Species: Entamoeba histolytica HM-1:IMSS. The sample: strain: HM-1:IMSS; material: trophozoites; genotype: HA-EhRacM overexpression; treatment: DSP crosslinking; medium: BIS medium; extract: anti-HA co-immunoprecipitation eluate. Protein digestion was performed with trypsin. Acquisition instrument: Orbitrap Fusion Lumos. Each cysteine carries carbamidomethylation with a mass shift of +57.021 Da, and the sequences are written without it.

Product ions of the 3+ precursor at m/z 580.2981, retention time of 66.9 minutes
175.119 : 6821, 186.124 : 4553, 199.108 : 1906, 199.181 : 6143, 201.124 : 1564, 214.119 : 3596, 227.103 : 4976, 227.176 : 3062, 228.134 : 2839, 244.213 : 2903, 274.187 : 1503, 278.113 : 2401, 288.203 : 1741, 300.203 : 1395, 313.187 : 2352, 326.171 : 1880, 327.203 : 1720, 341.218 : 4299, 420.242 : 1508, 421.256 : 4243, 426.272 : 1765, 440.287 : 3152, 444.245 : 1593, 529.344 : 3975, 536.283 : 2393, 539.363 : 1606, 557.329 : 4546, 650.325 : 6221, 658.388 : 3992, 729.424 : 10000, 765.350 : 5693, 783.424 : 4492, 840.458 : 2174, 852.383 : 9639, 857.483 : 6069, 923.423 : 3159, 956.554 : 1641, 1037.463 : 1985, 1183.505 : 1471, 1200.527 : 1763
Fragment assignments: y1 at 175.119, y2 at 274.187, y3 at 421.256, y4 at 536.283, y5 at 650.325, y6 at 765.350, y7 at 852.383, y8 at 923.423, y9 at 1037.463, y10 at 1200.527, b2 at 227.176, b3 at 341.218, b4 at 440.287, y10-17 at 1183.505, a2 at 199.181, internal NV-28 at 186.124, internal NV at 214.119, internal LN at 228.134, internal YN at 278.113, internal NVV at 313.187, internal LNV at 327.203, internal LNVV at 426.272
First choice: ILNVVYNASDNDFVR (99%)
Modifications: none; Molecular formula: C77H119N21O25; Calculated mass: 1737.8686 Da; Intensity explained: 58%; Bonds covered: 13 of 14; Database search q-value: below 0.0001; Neutral mass: 1737.872 Da; Residues the ladder does not order: none
Probable co-eluting peptide: DKTVIPEVQAEQLLR (3+, m/z 580.33): y2 at 288.203, b4 at 444.245, y4 at 529.344, b5 at 557.329, y5 at 658.388, y6 at 729.424, b7 at 783.424, y7 at 857.483, y8 at 956.554